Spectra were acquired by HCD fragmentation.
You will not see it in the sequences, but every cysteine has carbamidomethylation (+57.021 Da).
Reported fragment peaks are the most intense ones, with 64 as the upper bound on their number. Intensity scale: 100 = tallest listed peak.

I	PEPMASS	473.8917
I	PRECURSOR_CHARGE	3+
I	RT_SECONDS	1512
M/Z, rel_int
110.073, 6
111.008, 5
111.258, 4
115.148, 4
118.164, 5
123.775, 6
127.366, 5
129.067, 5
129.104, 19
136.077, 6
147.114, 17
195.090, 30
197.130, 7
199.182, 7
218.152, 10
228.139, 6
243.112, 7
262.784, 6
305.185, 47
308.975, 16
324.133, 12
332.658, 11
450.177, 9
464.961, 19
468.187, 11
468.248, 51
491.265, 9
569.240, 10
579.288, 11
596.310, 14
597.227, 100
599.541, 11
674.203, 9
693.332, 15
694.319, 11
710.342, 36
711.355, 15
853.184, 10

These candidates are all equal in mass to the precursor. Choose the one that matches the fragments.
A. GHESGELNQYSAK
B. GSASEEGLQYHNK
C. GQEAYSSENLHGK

The answer is A, GHESGELNQYSAK. Matched b and y ion counts: 10 for A, 1 for B and 1 for C.

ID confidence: high
Explained peaks: 147.114: y1 | 218.152: y2 | 305.185: y3 | 468.248: y4 | 596.310: y5 | 710.342: y6 | 195.090: b2 | 324.133: b3 | 468.187: b5 | 597.227: b6 | 129.104: y1-H2O | 579.288: y5-NH3 | 693.332: y6-NH3 | 450.177: b5-H2O | 569.240: a6 | 243.112: int(NQ) | 110.073: H immonium | 136.077: Y immonium